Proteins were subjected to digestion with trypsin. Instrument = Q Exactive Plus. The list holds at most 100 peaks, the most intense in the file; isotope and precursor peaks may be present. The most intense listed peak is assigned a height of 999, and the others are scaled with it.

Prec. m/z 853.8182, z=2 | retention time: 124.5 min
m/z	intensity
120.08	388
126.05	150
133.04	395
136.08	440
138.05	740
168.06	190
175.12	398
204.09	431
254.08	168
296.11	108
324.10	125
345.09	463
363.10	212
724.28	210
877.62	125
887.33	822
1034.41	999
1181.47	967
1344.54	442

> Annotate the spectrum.
175.12: y1 | 724.28: y5 | 887.33: y6 | 1034.41: y7 | 1181.47: y8 | 1344.54: y9 | 363.10: b3 | 345.09: b3-H2O | 296.11: internal C[+57.0215]Y-CO | 324.10: internal C[+57.0215]Y | 120.08: F immonium | 133.04: C(cam) immonium | 136.08: Y immonium

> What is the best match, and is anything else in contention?
1. DSC[+57.0215]YFFYC[+57.0215]MEER (prob. 99%)

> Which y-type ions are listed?
y1, y5, y6, y7, y8 and y9.